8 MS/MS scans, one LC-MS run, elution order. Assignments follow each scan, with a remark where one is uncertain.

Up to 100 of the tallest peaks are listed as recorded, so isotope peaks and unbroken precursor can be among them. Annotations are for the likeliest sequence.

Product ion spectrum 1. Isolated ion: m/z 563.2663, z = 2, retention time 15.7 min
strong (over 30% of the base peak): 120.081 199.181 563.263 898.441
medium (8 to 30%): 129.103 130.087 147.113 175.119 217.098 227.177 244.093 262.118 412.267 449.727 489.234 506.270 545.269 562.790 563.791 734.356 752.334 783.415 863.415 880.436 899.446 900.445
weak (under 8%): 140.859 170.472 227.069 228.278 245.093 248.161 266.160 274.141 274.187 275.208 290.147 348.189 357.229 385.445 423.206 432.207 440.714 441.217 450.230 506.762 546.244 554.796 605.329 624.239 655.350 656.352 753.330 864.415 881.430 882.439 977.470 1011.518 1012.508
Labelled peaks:
147.113 y1
348.189 y3
605.329 y5
734.356 y6
863.415 y7
432.207 y7^2
977.470 y8
489.234 y8^2
262.118 b2
129.103 y1-H2O
130.087 y1-NH3
423.206 y7-H2O^2
120.081 immonium F
864.415 y7 iso1
Peptide call: FNEEKENSK picked at isotope +1
Probability correct: 0.99
Not ruled out: none found
Bond coverage: 6 of 8
Organism: Bombyx mori

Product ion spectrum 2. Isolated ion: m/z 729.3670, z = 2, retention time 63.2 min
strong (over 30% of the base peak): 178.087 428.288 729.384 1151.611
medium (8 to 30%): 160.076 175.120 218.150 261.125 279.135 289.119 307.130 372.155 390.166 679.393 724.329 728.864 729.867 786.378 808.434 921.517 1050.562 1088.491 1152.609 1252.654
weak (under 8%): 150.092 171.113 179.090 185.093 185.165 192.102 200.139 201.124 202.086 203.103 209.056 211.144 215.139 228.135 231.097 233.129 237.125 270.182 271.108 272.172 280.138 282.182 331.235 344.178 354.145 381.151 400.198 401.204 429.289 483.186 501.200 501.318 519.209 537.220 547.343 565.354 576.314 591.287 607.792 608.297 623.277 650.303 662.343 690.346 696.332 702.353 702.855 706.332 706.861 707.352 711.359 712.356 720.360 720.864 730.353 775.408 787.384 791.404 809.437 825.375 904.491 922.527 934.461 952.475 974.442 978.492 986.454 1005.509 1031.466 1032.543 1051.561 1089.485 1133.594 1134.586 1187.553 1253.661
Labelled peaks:
218.150 y2
331.235 y3
428.288 y4
679.393 y6
808.434 y7
921.517 y8
1050.562 y9
1151.611 y10
576.314 y10^2
1252.654 y11
307.130 b2
537.220 b4
650.303 b5
200.139 y2-H2O
201.124 y2-NH3
791.404 y7-NH3
904.491 y8-NH3
1032.543 y9-H2O
1133.594 y10-H2O
1134.586 y10-NH3
289.119 b2-H2O
390.166 b3-H2O
519.209 b4-H2O
178.087 a1
279.135 a2
720.360 precursor-H2O^2
185.093 internal TT-H2O
203.103 internal TT
211.144 internal PL
231.097 internal TE
282.182 internal PLA
381.151 internal ENH
179.090 a1 iso1
280.138 a2 iso1
429.289 y4 iso1
720.864 precursor-H2O^2 iso1
809.437 y7 iso1
922.527 y8 iso1
1051.561 y9 iso1
1152.609 y10 iso1
1253.661 y11 iso1
Peptide call: [+42.0106]-YTTELENHPLAK
Probability correct: 0.85
Not ruled out: something else 0.15
Mass error: -0.2 ppm
Bond coverage: 9 of 11

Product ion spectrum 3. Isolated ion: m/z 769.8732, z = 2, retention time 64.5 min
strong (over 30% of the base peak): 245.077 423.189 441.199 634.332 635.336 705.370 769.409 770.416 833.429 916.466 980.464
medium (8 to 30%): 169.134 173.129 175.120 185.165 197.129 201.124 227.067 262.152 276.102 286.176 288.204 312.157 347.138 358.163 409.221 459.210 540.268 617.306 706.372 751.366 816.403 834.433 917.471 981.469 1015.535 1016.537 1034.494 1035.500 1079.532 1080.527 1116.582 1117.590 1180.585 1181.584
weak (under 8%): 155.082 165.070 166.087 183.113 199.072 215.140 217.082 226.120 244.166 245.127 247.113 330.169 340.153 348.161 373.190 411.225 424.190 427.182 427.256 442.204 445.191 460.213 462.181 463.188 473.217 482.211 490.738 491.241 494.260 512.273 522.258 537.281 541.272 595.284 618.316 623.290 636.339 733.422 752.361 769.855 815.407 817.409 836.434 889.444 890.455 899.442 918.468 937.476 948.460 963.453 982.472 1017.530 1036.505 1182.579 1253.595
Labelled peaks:
175.120 y1
262.152 y2
409.221 y3
537.281 y4
634.332 y5
705.370 y6
833.429 y7
980.464 y8
490.738 y8^2
1079.532 y9
540.268 y9^2
1180.585 y10
245.077 b2
358.163 b3
459.210 b4
245.127 y2-NH3
617.306 y5-NH3
816.403 y7-NH3
916.466 y8-CH4SO
1015.535 y9-CH4SO
1116.582 y10-CH4SO
227.067 b2-H2O
340.153 b3-H2O
441.199 b4-H2O
217.082 a2
330.169 a3
173.129 internal TV-CO
183.113 internal TV-H2O
197.129 internal IT-H2O
201.124 internal TV
215.140 internal IT
226.120 internal PQ
247.113 internal VM[+15.9949]
276.102 internal M[+15.9949]Q
347.138 internal M[+15.9949]QA
348.161 internal TVM[+15.9949]
373.190 internal PQF
442.204 b4-H2O iso1
460.213 b4 iso1
491.241 y8^2 iso1
635.336 y5 iso1
636.339 y5 iso2
706.372 y6 iso1
817.409 y7-NH3 iso1
834.433 y7 iso1
917.471 y8-CH4SO iso1
918.468 y8-CH4SO iso2
981.469 y8 iso1
982.472 y8 iso2
1016.537 y9-CH4SO iso1
1080.527 y9 iso1
1117.590 y10-CH4SO iso1
1181.584 y10 iso1
1182.579 y10 iso2
Peptide call: EDITVM[+15.9949]QAPQFSR picked at isotope +1
Probability correct: 0.99
Not ruled out: none found
Bond coverage: 11 of 12
Organism: Bombyx mori

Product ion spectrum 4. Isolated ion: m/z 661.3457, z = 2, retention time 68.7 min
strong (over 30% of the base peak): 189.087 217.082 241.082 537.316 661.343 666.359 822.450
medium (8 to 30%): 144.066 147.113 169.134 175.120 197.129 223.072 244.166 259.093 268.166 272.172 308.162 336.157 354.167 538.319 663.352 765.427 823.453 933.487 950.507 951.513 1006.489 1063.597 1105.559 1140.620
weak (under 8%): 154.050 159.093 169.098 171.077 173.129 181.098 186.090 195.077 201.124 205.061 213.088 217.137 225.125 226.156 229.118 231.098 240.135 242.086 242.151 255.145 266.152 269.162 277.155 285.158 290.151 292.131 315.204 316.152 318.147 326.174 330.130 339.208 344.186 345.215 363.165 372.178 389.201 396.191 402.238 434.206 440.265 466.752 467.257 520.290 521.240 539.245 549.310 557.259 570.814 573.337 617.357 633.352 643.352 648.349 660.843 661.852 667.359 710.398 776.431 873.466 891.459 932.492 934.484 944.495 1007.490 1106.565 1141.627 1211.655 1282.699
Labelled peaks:
175.120 y1
272.172 y2
440.265 y4
537.316 y5
666.359 y6
765.427 y7
822.450 y8
950.507 y9
1063.597 y10
259.093 b2
372.178 b3
557.259 b5
255.145 y2-NH3
520.290 y5-NH3
648.349 y6-H2O
932.492 y9-H2O
933.487 y9-NH3
466.752 y9-H2O^2
241.082 b2-H2O
354.167 b3-H2O
539.245 b5-H2O
144.066 a1
231.098 a2
344.186 a3
661.343 precursor^2
169.098 internal PA
173.129 internal SL-CO
186.090 internal QG
201.124 internal SL
229.118 internal VE
242.151 internal LQ
266.152 internal PPA
285.158 internal QGV
308.162 internal VEP-H2O
326.174 internal VEP
242.086 b2-H2O iso1
467.257 y9-H2O^2 iso1
538.319 y5 iso1
667.359 y6 iso1
823.453 y8 iso1
934.484 y9-NH3 iso1
951.513 y9 iso1
Peptide call: [+42.0106]-ESLQGVEPPAPR
Probability correct: 0.85
Not ruled out: something else 0.15
Mass error: +7.2 ppm
Bond coverage: 9 of 11
Organism: Bombyx mori

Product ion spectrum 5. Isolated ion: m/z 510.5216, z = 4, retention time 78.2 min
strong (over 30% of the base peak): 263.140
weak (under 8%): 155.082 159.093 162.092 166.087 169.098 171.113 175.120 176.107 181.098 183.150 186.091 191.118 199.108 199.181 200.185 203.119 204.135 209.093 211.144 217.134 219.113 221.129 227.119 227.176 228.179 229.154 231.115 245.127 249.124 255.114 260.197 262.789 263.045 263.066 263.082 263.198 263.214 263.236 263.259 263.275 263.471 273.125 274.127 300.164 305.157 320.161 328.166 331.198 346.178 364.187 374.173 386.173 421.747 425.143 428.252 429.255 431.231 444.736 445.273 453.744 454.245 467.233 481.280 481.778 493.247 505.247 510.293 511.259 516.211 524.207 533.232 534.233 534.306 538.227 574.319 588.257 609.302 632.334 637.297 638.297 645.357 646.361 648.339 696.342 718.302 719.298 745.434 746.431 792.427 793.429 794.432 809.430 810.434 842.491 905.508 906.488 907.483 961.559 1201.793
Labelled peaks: none
Peptide call: unknown

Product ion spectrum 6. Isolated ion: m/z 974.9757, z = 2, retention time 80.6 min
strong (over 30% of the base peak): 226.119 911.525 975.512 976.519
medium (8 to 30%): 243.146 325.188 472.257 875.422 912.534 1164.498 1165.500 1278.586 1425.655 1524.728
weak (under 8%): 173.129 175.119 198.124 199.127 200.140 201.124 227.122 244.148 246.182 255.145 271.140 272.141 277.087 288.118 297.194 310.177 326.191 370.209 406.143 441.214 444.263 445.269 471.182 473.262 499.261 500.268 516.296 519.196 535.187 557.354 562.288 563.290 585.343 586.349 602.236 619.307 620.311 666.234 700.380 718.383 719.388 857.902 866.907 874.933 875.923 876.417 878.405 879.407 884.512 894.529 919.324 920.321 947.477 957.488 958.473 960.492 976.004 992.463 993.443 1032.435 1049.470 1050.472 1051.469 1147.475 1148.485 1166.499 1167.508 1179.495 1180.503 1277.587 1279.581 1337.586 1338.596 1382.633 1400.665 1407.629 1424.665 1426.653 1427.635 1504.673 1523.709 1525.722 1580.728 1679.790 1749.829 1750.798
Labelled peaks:
246.182 y2
562.288 y6
619.307 y7
718.383 y8
878.405 y9
992.463 y10
1049.470 y11
1164.498 y12
1277.587 y13
1424.665 y14
1523.709 y15
874.933 y17^2
201.124 b2
957.488 b9
1032.435 y11-NH3
1147.475 y12-NH3
1407.629 y14-NH3
1427.635 b14-NH3
173.129 a2
563.290 y6 iso1
620.311 y7 iso1
879.407 y9 iso1
1050.472 y11 iso1
1051.469 y11 iso2
1148.485 y12-NH3 iso1
1165.500 y12 iso1
1166.499 y12 iso2
1167.508 y12 iso3
Peptide call: TVPQVFIN[+0.9840]GNC[+57.0215]VGGGSDVK
Probability correct: 0.90
Not ruled out: TVPQVFINGN[+0.9840]C[+57.0215]VGGGSDVK 0.10
The peaks do not settle the modification site.
Mass error: +0.4 ppm
Bond coverage: 12 of 18
Organism: Bombyx mori

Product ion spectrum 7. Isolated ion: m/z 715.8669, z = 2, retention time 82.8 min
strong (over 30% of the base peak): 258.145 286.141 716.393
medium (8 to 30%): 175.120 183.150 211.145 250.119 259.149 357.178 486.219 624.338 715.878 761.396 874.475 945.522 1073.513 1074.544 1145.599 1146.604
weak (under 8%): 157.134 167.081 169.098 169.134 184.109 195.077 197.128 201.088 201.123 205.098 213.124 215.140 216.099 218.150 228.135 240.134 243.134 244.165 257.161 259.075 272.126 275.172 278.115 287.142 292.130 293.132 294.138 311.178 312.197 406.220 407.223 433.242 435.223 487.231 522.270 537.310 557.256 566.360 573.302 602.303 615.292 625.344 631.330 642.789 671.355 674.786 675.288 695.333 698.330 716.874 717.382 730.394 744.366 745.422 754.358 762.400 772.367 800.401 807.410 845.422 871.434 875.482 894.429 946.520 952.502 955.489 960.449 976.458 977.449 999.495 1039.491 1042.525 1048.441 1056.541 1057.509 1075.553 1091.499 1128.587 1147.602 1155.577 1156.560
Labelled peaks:
275.172 y2
537.310 y4
624.338 y5
761.396 y6
874.475 y7
945.522 y8
1074.544 y9
1145.599 y10
573.302 y10^2
286.141 b2
357.178 b3
486.219 b4
557.256 b5
807.410 b7
894.429 b8
1057.509 b9
1156.560 b10
257.161 y2-H2O
744.366 y6-NH3
1056.541 y9-H2O
1128.587 y10-NH3
1039.491 b9-H2O
258.145 a2
201.088 internal AE
228.135 internal VQ
272.126 internal AEA
487.231 internal HSYV
259.149 a2 iso1
287.142 b2 iso1
625.344 y5 iso1
762.400 y6 iso1
875.482 y7 iso1
946.520 y8 iso1
1075.553 y9 iso1
1146.604 y10 iso1
1147.602 y10 iso2
Peptide call: [+57.0215]-DLAEAIHSYVQK
Probability correct: 0.55
Not ruled out: D[+57.0215]LAEAIHSYVQK 0.15; something else 0.30
The peaks do not settle the modification site.

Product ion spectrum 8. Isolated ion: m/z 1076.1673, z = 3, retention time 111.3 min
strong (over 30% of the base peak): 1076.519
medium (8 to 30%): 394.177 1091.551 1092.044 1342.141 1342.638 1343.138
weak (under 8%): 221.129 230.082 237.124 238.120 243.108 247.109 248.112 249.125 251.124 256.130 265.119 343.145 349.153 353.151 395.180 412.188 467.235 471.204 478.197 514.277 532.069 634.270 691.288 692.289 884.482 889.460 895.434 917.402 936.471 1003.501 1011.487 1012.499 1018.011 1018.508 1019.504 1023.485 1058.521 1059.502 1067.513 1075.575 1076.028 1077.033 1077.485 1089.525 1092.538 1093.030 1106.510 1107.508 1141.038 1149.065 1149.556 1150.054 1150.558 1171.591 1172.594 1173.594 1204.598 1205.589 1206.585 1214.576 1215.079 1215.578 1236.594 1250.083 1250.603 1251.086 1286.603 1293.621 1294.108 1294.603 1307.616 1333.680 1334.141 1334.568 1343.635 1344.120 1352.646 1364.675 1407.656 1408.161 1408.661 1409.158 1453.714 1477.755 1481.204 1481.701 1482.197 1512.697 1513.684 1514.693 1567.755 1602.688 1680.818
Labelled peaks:
1003.501 y7
1171.591 y9
1286.603 y10
936.471 y15^2
1018.011 y16^2
1091.551 y17^2
1149.065 y18^2
1214.576 y19^2
1250.083 y20^2
1293.621 y21^2
1342.141 y22^2
1407.656 y23^2
1481.204 y24^2
265.119 b2
412.188 b3
1205.589 y19-H2O^2
247.109 b2-H2O
394.177 b3-H2O
237.124 a2
221.129 internal TF-CO
238.120 internal PSA-H2O
249.125 internal TF
256.130 internal PSA
248.112 b2-H2O iso1
395.180 b3-H2O iso1
1018.508 y16^2 iso1
1092.044 y17^2 iso1
1092.538 y17^2 iso2
1093.030 y17^2 iso3
1172.594 y9 iso1
1173.594 y9 iso2
1215.079 y19^2 iso1
1215.578 y19^2 iso2
1342.638 y22^2 iso1
1343.138 y22^2 iso2
1343.635 y22^2 iso3
1408.161 y23^2 iso1
1408.661 y23^2 iso2
1409.158 y23^2 iso3
1481.701 y24^2 iso1
1482.197 y24^2 iso2
Peptide call: YTFMPSAMDFYQTSLRDPAFYQLYNR picked at isotope +1
Probability correct: 0.99
Not ruled out: none found
Bond coverage: 13 of 25

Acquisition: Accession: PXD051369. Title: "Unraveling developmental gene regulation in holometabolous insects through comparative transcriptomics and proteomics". Sample: Bombyx mori. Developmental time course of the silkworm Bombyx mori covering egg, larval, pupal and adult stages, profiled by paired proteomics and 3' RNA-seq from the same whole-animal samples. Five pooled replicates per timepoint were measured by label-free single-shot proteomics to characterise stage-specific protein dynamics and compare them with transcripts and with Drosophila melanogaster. Enzyme: trypsin. Mass spectrometer: Orbitrap Exploris 480. Fragmentation method: HCD.